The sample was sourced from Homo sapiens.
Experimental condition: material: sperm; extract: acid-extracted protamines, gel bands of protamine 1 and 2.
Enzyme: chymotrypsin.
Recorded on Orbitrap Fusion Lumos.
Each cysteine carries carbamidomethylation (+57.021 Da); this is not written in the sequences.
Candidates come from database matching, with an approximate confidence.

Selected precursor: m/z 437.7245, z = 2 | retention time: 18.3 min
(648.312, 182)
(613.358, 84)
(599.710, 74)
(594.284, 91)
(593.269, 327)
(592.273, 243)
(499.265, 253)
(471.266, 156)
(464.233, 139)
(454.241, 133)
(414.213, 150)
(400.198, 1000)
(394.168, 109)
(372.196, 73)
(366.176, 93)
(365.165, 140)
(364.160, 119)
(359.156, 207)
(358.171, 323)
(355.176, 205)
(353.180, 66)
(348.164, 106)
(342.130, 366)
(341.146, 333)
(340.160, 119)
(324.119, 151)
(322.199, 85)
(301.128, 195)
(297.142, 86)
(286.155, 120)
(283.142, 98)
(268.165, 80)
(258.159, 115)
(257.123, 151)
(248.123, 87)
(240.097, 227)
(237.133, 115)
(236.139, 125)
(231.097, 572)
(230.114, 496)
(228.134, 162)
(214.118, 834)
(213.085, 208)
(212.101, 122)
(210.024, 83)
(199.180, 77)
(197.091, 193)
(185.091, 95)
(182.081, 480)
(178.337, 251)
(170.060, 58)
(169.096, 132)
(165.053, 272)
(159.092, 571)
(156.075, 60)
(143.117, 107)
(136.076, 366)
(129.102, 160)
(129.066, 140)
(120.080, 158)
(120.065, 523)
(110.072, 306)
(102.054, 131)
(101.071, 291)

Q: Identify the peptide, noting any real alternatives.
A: {"VNWVQQT": "secure, 99%"}

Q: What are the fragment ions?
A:
| m/z | ion |
|---|---|
| 400.198 | b3 |
| 214.118 | b2 |
| 231.097 | y2-NH3 |
| 159.092 | imm. W |
| 120.065 | y1 |
| 230.114 | y2-H2O |
| 358.171 | y3-H2O |
| 101.071 | imm. Q |
| 499.265 | b4 |
| 359.156 | y3-NH3 |
| 197.091 | b2-NH3 |
| 414.213 | internal WVQ |
| 102.054 | y1-H2O |
| 248.123 | y2 |

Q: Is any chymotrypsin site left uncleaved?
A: 1 skipped, after W3.

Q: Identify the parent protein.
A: Chymotrypsinogen A (P00766, Bos taurus), residues 235 to 241.

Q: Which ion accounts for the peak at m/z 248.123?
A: m/z 248.123 is labelled y2, which refers to the last 2 residues (QT), charge 1+.